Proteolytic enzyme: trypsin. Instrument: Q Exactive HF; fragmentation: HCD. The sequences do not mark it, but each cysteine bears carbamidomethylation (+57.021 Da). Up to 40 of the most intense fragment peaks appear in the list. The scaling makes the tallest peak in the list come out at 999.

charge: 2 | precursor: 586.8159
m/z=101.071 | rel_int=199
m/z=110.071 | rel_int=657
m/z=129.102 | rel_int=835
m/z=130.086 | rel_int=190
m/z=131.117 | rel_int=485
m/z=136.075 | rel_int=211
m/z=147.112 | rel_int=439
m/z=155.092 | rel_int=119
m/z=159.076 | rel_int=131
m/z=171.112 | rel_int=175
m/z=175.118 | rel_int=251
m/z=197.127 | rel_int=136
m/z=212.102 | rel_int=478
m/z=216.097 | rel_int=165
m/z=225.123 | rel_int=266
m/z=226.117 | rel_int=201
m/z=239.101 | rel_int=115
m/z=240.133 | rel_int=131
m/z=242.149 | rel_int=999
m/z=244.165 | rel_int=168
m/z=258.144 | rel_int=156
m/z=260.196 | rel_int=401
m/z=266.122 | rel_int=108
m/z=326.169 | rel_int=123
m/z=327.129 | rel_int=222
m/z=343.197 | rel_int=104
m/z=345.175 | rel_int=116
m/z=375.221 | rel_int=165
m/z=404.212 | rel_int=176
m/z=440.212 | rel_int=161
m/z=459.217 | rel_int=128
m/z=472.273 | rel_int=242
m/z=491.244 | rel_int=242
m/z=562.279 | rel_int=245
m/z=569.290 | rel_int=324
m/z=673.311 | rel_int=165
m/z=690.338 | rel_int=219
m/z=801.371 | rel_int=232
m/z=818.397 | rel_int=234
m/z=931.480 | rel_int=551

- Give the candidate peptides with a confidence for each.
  {"LQIQQASGAEK": 0.99}

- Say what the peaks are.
  y1 at 147.112 | y4 at 404.212 | y5 at 491.244 | y6 at 562.279 | y7 at 690.338 | y8 at 818.397 | y9 at 931.480 | b2 at 242.149 | y1-H2O at 129.102 | y1-NH3 at 130.086 | y2-H2O at 258.144 | y7-NH3 at 673.311 | y8-NH3 at 801.371 | b2-NH3 at 225.123 | int. ASG at 216.097 | imm Q at 101.071

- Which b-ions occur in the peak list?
  b2.

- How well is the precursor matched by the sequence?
  m/z (calc) = 586.8171; error = -2.1 ppm.